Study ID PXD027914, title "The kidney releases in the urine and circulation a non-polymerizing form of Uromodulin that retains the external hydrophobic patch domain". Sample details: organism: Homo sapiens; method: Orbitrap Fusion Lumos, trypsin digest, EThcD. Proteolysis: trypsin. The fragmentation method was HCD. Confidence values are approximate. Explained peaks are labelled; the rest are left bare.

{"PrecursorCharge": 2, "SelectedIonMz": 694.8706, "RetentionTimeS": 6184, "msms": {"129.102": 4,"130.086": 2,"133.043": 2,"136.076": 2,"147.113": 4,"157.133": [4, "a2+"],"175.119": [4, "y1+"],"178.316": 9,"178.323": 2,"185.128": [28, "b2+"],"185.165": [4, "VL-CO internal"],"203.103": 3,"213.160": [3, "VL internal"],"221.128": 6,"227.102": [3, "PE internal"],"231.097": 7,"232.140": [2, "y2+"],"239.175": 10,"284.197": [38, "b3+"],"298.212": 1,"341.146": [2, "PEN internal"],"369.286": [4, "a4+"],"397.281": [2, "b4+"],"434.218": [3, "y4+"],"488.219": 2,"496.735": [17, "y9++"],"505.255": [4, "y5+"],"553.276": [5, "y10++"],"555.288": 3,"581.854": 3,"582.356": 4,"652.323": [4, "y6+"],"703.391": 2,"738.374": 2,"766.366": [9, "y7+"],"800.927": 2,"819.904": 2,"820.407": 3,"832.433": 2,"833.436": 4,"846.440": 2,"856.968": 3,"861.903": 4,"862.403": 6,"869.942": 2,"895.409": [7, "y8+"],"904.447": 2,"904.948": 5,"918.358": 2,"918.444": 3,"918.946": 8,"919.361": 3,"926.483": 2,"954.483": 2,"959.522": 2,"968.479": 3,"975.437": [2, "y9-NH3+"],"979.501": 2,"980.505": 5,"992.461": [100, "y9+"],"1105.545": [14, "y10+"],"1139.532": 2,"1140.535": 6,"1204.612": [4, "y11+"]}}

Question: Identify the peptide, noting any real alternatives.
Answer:
  LAVLPENFAAMGR	confident

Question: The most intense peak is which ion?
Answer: The annotation at m/z 992.461 is y9+, which stands for the last 9 residues (PENFAAMGR), charge 1+.